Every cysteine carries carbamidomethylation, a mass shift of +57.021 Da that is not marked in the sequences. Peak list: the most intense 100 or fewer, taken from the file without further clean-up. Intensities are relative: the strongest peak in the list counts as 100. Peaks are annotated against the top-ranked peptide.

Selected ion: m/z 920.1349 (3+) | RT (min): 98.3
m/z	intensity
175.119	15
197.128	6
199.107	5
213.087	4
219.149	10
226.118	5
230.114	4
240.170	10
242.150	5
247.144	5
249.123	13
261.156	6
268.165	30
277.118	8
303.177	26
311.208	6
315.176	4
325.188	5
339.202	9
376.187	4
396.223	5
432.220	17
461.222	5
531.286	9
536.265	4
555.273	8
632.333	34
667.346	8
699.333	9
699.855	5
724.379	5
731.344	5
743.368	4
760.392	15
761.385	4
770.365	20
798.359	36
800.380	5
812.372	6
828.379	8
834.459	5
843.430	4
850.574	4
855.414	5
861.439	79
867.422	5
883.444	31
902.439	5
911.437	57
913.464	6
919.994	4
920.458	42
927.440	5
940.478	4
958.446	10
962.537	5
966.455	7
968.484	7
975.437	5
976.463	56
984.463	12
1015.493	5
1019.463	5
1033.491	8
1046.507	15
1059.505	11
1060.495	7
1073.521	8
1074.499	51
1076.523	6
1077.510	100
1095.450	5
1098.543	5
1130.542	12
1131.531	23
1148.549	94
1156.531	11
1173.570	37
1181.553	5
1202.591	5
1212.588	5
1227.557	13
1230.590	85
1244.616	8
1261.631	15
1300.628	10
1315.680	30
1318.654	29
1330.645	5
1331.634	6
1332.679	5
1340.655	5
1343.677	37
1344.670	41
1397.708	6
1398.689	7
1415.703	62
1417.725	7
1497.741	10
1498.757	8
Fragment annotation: 175.119 y1 +R, 303.177 y2 +Q, 432.220 y3 +E, 531.286 y4 +V, 632.333 y5 +T, 760.392 y6 +Q, 861.439 y7 +T, 976.463 y8 +D, 1077.510 y9 +T, 1148.549 y10 +A, 1261.631 y11 +L, 1318.654 y12 +G, 1415.703 y13 +P, 247.144 b2 +VF, 376.187 b3 +E, 798.359 b7, 911.437 b8 +L, 1074.499 b9 +Y, 1173.570 b10 +V, 1230.590 b11 +G, 1343.677 b12 +L, 1497.741 b14 +PG, 743.368 y6-17, 843.430 y7-18, 958.446 y8-18, 1059.505 y9-18, 1060.495 y9-17, 1130.542 y10-18, 1131.531 y10-17, 1244.616 y11-17, 1397.708 y13-18, 1398.689 y13-17, 1212.588 b11-18, 940.478 b18-18^2, 219.149 a2, 770.365 a7, 883.444 a8, 1046.507 a9, 1202.591 a11, 1315.680 a12, 230.114 internal TQ, 242.150 internal GLA, 249.123 internal FE-28, 268.165 internal GLP, 277.118 internal FE, 325.188 internal GLPG, 339.202 internal PGLA, 555.273 internal PGLATD, 1344.670 b12+i
Candidates, best first:
#1 VFEMGPHLYVGLPGLATDTQTVEQR, very strong, 99%
Bond coverage: 20 of 24
Neutral mass: 2757.383 Da
Residues whose order the peaks leave open: V1-F2, M4-H7

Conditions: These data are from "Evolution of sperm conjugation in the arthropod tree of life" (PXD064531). Conditions of this sample: organism: Cuerna striata; material: spermatostyles (pooled from several males); extract: SDS-PAGE gel slice, in-gel tryptic digest; fraction: gel slice 2. Digest: trypsin. The instrument was Orbitrap Fusion Lumos.